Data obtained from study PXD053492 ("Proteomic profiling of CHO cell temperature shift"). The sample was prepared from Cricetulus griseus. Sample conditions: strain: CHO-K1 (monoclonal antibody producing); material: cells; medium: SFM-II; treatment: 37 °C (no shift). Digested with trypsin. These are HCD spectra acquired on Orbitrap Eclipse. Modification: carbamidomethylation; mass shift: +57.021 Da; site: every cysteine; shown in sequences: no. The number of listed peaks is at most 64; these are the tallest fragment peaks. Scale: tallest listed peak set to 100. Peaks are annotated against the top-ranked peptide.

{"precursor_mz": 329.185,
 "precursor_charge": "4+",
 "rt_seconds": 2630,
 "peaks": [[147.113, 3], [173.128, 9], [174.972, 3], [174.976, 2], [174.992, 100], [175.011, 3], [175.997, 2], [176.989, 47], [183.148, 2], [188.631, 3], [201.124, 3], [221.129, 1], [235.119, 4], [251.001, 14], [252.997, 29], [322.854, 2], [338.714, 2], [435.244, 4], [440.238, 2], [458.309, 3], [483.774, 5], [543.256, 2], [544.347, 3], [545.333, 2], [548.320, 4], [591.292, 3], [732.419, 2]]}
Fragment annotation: 147.113: y1, 188.631: y3++, 732.419: y6, 435.244: y7++, 483.774: y8++, 322.854: y8+++, 221.129: a2
Suggested sequence: FTVPHLQDTKK
Posterior probability: 0.90
Modifications: none | Theoretical neutral mass: 1312.7139 Da | Bond coverage: 5 of 10